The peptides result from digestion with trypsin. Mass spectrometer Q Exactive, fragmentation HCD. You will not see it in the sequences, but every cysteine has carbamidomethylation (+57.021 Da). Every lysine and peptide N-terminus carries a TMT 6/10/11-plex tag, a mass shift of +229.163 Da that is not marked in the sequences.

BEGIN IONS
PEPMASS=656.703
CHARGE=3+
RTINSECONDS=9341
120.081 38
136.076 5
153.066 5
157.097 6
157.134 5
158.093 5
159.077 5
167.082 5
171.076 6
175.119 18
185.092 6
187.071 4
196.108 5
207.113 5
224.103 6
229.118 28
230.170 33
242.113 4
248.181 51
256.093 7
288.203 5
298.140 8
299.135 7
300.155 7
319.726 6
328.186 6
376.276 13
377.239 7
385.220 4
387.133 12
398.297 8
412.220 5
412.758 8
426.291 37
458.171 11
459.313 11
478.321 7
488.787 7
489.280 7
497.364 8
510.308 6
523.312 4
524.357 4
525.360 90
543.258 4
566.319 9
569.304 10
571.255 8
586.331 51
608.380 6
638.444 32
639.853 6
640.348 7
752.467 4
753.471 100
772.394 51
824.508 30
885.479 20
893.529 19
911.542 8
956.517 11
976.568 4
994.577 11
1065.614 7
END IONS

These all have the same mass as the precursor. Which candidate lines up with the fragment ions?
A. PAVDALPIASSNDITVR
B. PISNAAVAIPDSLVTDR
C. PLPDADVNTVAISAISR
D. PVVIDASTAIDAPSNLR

D; PVVIDASTAIDAPSNLR.

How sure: 99%
Interpreted peaks:
ion	m/z
int. PS-CO	157.097
y1-NH3	158.093
int. AS	159.077
int. PS-H2O	167.082
y1	175.119
int. PS	185.092
int. DA	187.071
int. ID	229.118
tag ion	230.170
y2	288.203
int. PSN	299.135
int. IDA	300.155
int. VID	328.186
y3-NH3	385.220
a2	398.297
int. PSNL	412.220
b2	426.291
y4	489.280
a3	497.364
b3	525.360
y5-NH3	569.304
y5	586.331
b4	638.444
b5	753.471
y7	772.394
b6	824.508
y8	885.479
b7-H2O	893.529
b7	911.542
y9	956.517
b8-H2O	994.577
b9-H2O	1065.614